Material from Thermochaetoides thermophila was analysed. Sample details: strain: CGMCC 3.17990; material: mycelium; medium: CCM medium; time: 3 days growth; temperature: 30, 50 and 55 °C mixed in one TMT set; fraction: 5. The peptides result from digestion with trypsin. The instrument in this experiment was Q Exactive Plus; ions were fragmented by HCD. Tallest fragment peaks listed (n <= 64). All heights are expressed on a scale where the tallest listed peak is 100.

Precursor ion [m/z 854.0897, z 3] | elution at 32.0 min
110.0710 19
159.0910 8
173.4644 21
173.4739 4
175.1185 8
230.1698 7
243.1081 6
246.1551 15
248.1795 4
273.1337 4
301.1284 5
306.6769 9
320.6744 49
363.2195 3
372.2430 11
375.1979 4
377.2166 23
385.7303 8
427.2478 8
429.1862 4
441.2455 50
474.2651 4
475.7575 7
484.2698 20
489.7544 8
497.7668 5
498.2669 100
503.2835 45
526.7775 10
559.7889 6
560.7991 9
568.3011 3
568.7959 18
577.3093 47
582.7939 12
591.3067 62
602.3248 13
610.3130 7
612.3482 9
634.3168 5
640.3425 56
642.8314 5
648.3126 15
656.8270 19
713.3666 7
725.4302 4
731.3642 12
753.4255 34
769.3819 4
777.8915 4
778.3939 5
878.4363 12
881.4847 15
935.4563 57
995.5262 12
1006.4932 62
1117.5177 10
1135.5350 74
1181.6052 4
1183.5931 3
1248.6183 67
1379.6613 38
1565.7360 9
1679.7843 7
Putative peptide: [TMT6plex]-AAMHLQNWMIEAGFEQVEAR (prob. 0.99)
Modified residues: a TMT 6/10/11-plex tag on the N-terminus; Chemical formula: C110[13C]4H175N30[15N]O32S2; Precursor error: -3.6 ppm; Matched intensity: 83%; Backbone bonds with an ion: 18 of 19; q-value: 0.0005; Precursor neutral mass: 2559.247 Da; Residues whose order the peaks leave open: A1-A2
Peak assignments: 110.0710 [imm. H] | 159.0910 [imm. W] | 175.1185 [y1] | 230.1698 [intact tag] | 243.1081 [QN internal] | 246.1551 [y2] | 273.1337 [NW-CO internal] | 301.1284 [NW internal] | 320.6744 [b4(2+)] | 372.2430 [b2] | 375.1979 [y3] | 377.2166 [b5(2+)] | 429.1862 [QNW internal] | 441.2455 [b6(2+)] | 474.2651 [y4] | 489.7544 [b7-NH3(2+)] | 498.2669 [b7(2+)] | 503.2835 [b3] | 582.7939 [b8-NH3(2+)] | 591.3067 [b8(2+)] | 602.3248 [y5] | 612.3482 [a4] | 640.3425 [b4] | 648.3126 [b9-NH3(2+)] | 656.8270 [b9(2+)] | 713.3666 [b10(2+)] | 725.4302 [a5] | 731.3642 [y6] | 753.4255 [b5] | 769.3819 [b11-NH3(2+)] | 777.8915 [b11(2+)] | 778.3939 [b11(2+)+i] | 878.4363 [y7] | 881.4847 [b6] | 935.4563 [y8] | 995.5262 [b7] | 1006.4932 [y9] | 1117.5177 [y10-H2O] | 1135.5350 [y10] | 1181.6052 [b8] | 1248.6183 [y11] | 1379.6613 [y12] | 1565.7360 [y13] | 1679.7843 [y14]